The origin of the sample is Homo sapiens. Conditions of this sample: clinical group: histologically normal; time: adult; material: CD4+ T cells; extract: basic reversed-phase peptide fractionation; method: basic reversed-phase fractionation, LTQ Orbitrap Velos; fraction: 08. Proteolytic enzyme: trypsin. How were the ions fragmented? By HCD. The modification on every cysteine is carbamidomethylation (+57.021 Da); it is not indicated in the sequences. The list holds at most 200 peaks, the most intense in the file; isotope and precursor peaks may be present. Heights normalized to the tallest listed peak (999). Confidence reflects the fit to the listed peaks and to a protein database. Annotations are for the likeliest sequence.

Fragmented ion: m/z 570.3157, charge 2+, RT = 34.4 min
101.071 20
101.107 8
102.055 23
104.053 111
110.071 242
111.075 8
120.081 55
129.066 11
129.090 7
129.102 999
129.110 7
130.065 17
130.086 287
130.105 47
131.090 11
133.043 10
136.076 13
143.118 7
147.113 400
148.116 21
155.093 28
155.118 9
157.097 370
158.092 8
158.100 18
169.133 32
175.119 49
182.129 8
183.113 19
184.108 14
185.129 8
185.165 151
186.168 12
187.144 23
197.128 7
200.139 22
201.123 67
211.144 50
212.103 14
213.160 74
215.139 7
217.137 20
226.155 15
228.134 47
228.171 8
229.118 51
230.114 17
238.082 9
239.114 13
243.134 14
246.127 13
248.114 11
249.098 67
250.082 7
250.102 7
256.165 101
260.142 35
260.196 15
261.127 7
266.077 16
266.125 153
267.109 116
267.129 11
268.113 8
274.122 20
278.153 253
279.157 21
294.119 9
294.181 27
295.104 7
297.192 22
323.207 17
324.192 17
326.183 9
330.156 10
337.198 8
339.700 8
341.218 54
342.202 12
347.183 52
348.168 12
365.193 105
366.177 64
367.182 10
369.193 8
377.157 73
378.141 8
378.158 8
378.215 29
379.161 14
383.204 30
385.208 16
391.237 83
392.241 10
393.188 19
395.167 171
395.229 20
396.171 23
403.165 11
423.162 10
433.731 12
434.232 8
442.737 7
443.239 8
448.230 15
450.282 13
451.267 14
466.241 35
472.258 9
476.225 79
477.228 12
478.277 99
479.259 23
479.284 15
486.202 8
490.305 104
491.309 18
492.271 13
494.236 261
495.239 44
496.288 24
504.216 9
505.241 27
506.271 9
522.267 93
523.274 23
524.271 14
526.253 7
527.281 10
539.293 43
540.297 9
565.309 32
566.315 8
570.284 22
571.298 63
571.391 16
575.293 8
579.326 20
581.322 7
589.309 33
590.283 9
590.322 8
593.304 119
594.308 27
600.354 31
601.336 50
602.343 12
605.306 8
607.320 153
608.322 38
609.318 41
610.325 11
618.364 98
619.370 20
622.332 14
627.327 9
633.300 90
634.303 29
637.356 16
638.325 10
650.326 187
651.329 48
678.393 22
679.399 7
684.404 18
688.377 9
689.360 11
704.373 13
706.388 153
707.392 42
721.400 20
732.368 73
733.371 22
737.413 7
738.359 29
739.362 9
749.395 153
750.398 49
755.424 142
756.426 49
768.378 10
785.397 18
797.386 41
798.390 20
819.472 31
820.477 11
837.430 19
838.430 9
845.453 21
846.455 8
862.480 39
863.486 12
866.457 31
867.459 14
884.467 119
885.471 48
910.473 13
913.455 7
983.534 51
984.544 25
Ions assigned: 101.071 = imm. Q, 101.107 = imm. K, 102.055 = imm. E, 104.053 = imm. M, 110.071 = imm. H, 111.075 = imm. H+i, 129.102 = a1, 130.086 = y1-NH3, 131.090 = y1-NH3+i, 147.113 = y1, 148.116 = y1+i, 157.097 = b1, 158.100 = b1+i, 185.165 = internal VL-CO, 186.168 = internal VL-CO+i, 200.139 = internal QV-CO, 201.123 = internal VE-CO, 213.160 = internal VL, 228.134 = internal QV, 228.171 = a2, 229.118 = internal VE, 239.114 = internal EH-CO, 249.098 = internal EH-H2O, 250.102 = internal EH-H2O+i, 256.165 = b2, 260.142 = y2-H2O, 261.127 = y2-NH3, 266.125 = internal HQ, 267.109 = internal EH, 267.129 = internal HQ+i, 268.113 = internal EH+i, 278.153 = y2, 279.157 = y2+i, 341.218 = internal QVL, 348.168 = internal VEH-H2O, 365.193 = internal HQV, 366.177 = internal VEH, 367.182 = internal VEH+i, 377.157 = internal EHQ-H2O, 378.158 = internal EHQ-H2O+i, 378.215 = y6^2, 385.208 = b3, 391.237 = y3, 392.241 = y3+i, 395.167 = internal EHQ, 396.171 = internal EHQ+i, 433.731 = y7-H2O^2, 434.232 = y7-H2O^2+i, 442.737 = y7^2, 443.239 = y7^2+i, 472.258 = internal QVLM, 478.277 = internal HQVL, 479.284 = internal HQVL+i, 490.305 = y4, 491.309 = y4+i, 492.271 = y8^2, 494.236 = internal VEHQ, 495.239 = internal VEHQ+i, 522.267 = b4, 523.274 = b4+i, 601.336 = y5-NH3, 602.343 = y5-NH3+i, 618.364 = y5, 619.370 = y5+i, 622.332 = a5, 633.300 = b5-NH3, 634.303 = b5-NH3+i, 650.326 = b5, 651.329 = b5+i, 721.400 = a6, 732.368 = b6-NH3, 733.371 = b6-NH3+i, 749.395 = b6, 750.398 = b6+i, 755.424 = y6, 756.426 = y6+i, 845.453 = b7-NH3, 846.455 = b7-NH3+i, 862.480 = b7, 863.486 = b7+i, 866.457 = y7-H2O, 867.459 = y7-H2O+i, 884.467 = y7, 885.471 = y7+i, 983.534 = y8, 984.544 = y8+i
Proposed peptides:
1. (+43.01)-IVEHQVLMK (confidence 99%)
Modified residues: carbamylation on the N-terminus
Elemental formula: C50H86N14O14S
Mass error: -0.0 ppm
Bond coverage: 8 of 8
Protein match: Calcium/calmodulin-dependent protein kinase type IV (CAMK4, Q16566)
Taxon: Homo sapiens
Stretches of unproven order: none